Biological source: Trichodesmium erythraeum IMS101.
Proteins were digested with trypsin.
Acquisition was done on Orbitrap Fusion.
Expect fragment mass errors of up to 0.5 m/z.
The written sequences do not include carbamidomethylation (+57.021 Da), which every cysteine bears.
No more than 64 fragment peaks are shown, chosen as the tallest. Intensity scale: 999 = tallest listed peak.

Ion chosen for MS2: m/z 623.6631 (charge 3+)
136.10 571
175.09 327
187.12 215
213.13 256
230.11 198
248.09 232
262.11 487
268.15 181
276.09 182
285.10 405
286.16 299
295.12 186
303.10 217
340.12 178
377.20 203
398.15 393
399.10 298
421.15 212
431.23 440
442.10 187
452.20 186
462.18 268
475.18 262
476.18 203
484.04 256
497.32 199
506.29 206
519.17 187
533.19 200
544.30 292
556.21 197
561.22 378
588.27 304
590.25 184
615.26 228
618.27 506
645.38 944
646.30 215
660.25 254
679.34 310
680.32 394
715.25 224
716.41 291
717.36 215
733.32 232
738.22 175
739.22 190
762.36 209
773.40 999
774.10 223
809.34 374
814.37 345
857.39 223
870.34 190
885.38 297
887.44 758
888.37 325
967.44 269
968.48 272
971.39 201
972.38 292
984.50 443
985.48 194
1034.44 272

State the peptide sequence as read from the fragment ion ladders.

The neutral mass is 1867.967 Da for the 3+ precursor at m/z 623.6631.

y series, C-terminal residue first, counted from water plus a proton (19.018):
y1 175.09: +156.07 = R
y2 303.10: +128.01 = K/Q
y3 431.23: +128.13 = K/Q
y4 544.30: +113.07 = L/I
y5 645.38: +101.08 = T
y6 716.41: +71.03 = A
y7 773.40: +56.99 = G
y8 887.44: +114.04 = N
y9 984.50: +97.06 = P
From the end of the y ladder to the whole peptide (MH+): 884.47 = an open gap

We read the b series from the N-terminus, starting from a proton (1.007):
b2 285.10: +284.09 = a gap (could be F + H, or H + M(+15.99), or K/Q + R, in either order)
b3 398.15: +113.05 = L/I
b4 561.22: +163.07 = Y
b5 618.27: +57.05 = G
b6 715.25: +96.98 = P
b7 814.37: +99.12 = V
b8 885.38: +71.01 = A

These steps get as far as (284.09 Da)LYGPVAPNGATL(K/Q)(K/Q)R, leaving the gaps open. I and L are not distinguished.

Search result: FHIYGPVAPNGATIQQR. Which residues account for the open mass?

284.09 Da is FH, whose residues add up to 284.127.
Total: 1867.969 Da calculated, 1867.967 Da from the precursor.

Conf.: secure
What each peak is: 773.40 is y7; 645.38 is y5; 887.44 is y8; 136.10 is Y immonium; 618.27 is b5; 984.50 is y9; 431.23 is y3; 285.10 is b2; 398.15 is b3; 561.22 is b4; 814.37 is b7; 175.09 is y1; 888.37 is y8 isotope; 885.38 is b8; 544.30 is y4; 716.41 is y6; 967.44 is y9-NH3; 715.25 is b6; 303.10 is y2; 646.30 is y5 isotope; 985.48 is y9 isotope; 590.25 is a5